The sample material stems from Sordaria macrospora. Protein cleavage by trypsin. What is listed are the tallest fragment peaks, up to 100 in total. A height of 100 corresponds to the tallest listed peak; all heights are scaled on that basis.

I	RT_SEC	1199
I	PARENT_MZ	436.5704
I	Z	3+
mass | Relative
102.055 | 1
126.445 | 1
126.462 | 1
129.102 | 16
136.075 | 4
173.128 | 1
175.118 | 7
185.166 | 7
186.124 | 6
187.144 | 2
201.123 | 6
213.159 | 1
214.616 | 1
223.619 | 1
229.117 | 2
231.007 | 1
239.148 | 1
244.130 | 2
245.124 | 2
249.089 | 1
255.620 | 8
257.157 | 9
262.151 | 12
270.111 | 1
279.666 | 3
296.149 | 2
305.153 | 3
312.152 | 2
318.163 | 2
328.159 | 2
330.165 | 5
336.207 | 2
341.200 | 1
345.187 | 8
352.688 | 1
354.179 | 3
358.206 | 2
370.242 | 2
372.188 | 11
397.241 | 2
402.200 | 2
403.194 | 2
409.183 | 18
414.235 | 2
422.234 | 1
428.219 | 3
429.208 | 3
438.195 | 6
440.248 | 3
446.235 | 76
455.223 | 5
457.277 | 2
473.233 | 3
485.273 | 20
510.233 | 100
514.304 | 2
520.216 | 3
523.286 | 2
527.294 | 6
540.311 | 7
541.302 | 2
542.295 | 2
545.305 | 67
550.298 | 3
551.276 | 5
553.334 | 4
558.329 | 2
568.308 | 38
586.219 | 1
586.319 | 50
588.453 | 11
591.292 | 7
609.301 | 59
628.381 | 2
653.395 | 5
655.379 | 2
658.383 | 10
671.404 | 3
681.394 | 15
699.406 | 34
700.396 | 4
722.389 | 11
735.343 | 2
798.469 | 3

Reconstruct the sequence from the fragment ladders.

The uncharged mass of the precursor at m/z 436.5704 (3+) is 1306.689 Da.

y ladder as read from the C-terminus, with water plus a proton (19.018) as the base:
y1 175.118: +156.100 = R
y2 262.151: +87.033 = S
y3 409.183: +147.032 = M(+15.99)
y4 510.233: +101.050 = T
y5 609.301: +99.068 = V
y6 722.389: +113.088 = L/I
From the last y ion to the whole peptide (MH+): 585.31 = an unassigned stretch

b ladder as read from the N-terminus, with a proton (1.007) as the base:
b ion 257.157: +256.150 = perhaps K + Q (order unknown)
b ion 372.188: +115.031 = D
b ion 485.273: +113.085 = L/I
b ion 586.319: +101.046 = T
b ion 699.406: +113.087 = L/I
b ion 798.469: +99.063 = V

Result: <gap 256.150>DLTLVTM[Oxidation]SR, incomplete where a mass is shown. I and L are not distinguished.

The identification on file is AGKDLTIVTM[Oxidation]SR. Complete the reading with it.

- AGK: calculated 256.154, observed 256.150
Its calculated mass is 1306.691 Da, and the precursor gives 1306.689.

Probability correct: 0.99
Annotation:
VT-CO internal 173.13
y1+ 175.12
IV-CO internal 185.17
GK internal 186.12
VT internal 201.12
IV internal 213.16
y4-CH4SO++ 223.62
DL internal 229.12
b3-H2O+ 239.15
KD internal 244.13
y2-NH3+ 245.12
TM[Oxidation] internal 249.09
y4++ 255.62
b3+ 257.16
y2+ 262.15
y5-H2O++ 296.15
y5++ 305.15
DLT-H2O internal 312.15
DLT internal 330.17
b7-H2O++ 341.20
y3-CH4SO+ 345.19
y6-H2O++ 352.69
b4-H2O+ 354.18
b4+ 372.19
y3+ 409.18
GKDL internal 414.24
y4-CH4SO+ 446.24
a5+ 457.28
b5+ 485.27
y4+ 510.23
y5-CH4SO+ 545.31
b6-H2O+ 568.31
b6+ 586.32
y5-H2O+ 591.29
y5+ 609.30
y6-CH4SO+ 658.38
a7+ 671.40
b7-H2O+ 681.39
b7+ 699.41
y6+ 722.39
b8+ 798.47